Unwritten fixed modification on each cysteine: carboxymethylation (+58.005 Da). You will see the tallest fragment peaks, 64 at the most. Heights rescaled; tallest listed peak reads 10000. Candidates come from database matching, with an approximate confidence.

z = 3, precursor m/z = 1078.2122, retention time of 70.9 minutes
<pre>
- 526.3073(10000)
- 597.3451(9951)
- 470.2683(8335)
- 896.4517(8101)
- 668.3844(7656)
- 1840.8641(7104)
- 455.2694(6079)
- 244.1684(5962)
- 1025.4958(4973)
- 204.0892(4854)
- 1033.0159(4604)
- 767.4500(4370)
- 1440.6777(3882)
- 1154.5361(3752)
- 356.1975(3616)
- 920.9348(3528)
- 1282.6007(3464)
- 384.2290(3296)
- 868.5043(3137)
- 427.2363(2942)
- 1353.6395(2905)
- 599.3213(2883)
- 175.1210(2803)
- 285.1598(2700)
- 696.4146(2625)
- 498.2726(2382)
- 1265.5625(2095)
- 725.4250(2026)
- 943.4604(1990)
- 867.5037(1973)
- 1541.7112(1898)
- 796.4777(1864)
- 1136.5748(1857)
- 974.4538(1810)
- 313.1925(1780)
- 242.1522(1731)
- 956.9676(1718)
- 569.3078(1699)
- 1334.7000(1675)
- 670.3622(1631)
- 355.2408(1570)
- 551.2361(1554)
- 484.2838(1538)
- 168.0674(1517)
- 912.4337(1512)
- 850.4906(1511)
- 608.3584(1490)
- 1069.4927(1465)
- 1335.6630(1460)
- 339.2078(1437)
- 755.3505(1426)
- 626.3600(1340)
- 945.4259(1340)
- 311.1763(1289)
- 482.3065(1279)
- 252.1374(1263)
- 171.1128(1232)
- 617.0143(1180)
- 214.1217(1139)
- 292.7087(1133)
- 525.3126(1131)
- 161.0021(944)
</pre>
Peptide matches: {"AVAAAAAAAVTPTAIAAPTTTSAQEEPEAEPEPK": "99%"}
Elemental formula: C139H226N36O52; Share of listed intensity explained: 64%; Bond coverage: 21 of 33; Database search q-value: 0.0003; Precursor neutral mass: 3231.615 Da; Residues whose order the peaks leave open: A1-V2, P12-A17, P18-T20, P27-A29, P31-E32, P33-K34
Fragment ions:
b2: 171.1128
internal AAA: 214.1217
b3: 242.1522
y2: 244.1684
internal AAAA: 285.1598
b4: 313.1925
b5: 384.2290
b6: 455.2694
y4: 470.2683
internal PTAIAA: 525.3126
b7: 526.3073
b8: 597.3451
y5: 599.3213
b9: 668.3844
b10: 767.4500
b11-H2O: 850.4906
b11: 868.5043
y8: 896.4517
y17-NH3²⁺: 912.4337
y17²⁺: 920.9348
y9: 1025.4958
y10: 1154.5361
y11-NH3: 1265.5625
y11: 1282.6007
y12: 1353.6395
y13: 1440.6777
y14: 1541.7112
y17: 1840.8641

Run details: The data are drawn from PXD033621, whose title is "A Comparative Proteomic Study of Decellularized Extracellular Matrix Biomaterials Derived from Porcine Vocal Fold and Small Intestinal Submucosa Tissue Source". The sample under study is from Sus scrofa. Conditions of this sample: material: small intestinal submucosa; treatment: decellularized (commercial). For digestion, trypsin was used. Source instrument: Orbitrap Fusion.